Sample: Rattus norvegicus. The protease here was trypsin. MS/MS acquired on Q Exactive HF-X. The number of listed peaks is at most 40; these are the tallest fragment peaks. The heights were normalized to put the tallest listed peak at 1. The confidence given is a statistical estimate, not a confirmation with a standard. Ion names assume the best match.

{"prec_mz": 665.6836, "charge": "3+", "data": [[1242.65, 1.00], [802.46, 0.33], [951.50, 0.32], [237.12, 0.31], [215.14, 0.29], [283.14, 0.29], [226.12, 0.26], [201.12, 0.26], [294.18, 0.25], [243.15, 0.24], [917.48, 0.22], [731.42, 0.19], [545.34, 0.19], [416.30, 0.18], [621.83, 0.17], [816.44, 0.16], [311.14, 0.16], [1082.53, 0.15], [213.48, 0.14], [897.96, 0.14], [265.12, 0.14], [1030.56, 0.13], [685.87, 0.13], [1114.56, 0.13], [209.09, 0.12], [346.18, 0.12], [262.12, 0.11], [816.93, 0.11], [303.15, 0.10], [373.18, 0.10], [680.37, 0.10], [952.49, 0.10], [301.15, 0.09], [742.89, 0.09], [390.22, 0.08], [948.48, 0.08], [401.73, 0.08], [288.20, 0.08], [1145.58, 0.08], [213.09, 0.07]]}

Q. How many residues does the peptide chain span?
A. It has 16 residues.

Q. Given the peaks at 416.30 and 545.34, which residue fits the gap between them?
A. Difference 129.04, in line with glutamate (E) (residue mass 129.04).

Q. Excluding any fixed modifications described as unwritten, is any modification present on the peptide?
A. None.

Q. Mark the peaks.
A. 201.12 b2 | 262.12 int(FN) | 311.14 int(YF) | 346.18 b3-H2O | 401.73 y6 2+ | 416.30 y3 | 545.34 y4 | 621.83 y10 2+ | 685.87 y11 2+ | 731.42 y5 | 742.89 y12 2+ | 802.46 y6 | 816.44 y13 2+ | 897.96 y14 2+ | 917.48 y7 | 948.48 y15 2+ | 1030.56 y8 | 1145.58 y9 | 1242.65 y10

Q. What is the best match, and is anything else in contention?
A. VTYFNKPDIDAWELRK [0.99]

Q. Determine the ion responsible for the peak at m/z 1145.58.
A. The ion y9 gives the peak at m/z 1145.58; it corresponds to the last 9 residues (DIDAWELRK), charge 1+.

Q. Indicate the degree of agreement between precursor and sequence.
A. theoretical_mz=665.6827; error=+1.4 ppm.

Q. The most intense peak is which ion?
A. m/z: 1242.65 | Ion: y10 | Description: the last 10 residues (PDIDAWELRK), charge 1+

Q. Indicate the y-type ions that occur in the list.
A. y3, y4, y5, y6, y7, y8, y9, y10, y11, y12, y13, y14 and y15.